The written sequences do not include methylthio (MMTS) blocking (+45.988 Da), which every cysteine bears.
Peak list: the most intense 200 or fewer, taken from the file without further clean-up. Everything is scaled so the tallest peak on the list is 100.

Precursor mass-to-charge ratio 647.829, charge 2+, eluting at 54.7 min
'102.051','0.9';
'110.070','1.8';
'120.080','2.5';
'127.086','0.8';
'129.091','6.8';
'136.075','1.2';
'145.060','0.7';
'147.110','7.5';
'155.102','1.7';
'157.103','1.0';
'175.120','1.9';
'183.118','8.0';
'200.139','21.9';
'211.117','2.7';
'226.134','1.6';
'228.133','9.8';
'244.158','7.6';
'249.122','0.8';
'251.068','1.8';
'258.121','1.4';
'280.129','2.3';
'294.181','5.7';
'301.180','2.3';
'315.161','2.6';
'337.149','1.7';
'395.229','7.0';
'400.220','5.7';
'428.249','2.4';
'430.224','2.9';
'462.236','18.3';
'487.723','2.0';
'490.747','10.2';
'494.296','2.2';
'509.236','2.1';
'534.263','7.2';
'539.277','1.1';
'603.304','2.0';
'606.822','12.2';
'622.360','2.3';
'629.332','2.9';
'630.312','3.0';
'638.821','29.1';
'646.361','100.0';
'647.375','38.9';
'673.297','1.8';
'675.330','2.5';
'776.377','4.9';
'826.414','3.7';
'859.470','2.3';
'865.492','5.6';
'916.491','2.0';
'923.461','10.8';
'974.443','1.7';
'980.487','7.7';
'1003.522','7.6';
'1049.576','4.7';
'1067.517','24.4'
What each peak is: 147.11 [y1] | 294.18 [y2] | 395.23 [y3] | 494.30 [y4] | 622.36 [y5] | 826.41 [y7] | 923.46 [y8] | 462.24 [y8²⁺] | 980.49 [y9] | 490.75 [y9²⁺] | 1067.52 [y10] | 534.26 [y10²⁺] | 228.13 [b2] | 673.30 [b7] | 859.47 [y8-CH4SO] | 916.49 [y9-CH4SO] | 1003.52 [y10-CH4SO] | 509.24 [b6-NH3] | 200.14 [a2] | 638.82 [p-H2O²⁺] | 145.06 [internal SG] | 249.12 [internal TF] | 120.08 [imm F]
Call: QVSGPGM(+15.99)QVTFK
Probability correct: 99%
Other candidates: nothing close
Theoretical neutral mass: 1293.6387 Da
Matched intensity: 44%
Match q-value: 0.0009
Protein: SCP domain-containing protein (HPBE_LOCUS4590, A0A3P8APZ8)
Protein's organism: Heligmosomoides polygyrus
Order not fixed by the main ion series: Q1-V2, G6-M7

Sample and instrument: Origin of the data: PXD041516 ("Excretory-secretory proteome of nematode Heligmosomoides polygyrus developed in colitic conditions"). Organism of origin: Heligmosomoides polygyrus bakeri. The proteins underwent trypsin digestion. Which instrument? LTQ Orbitrap Elite.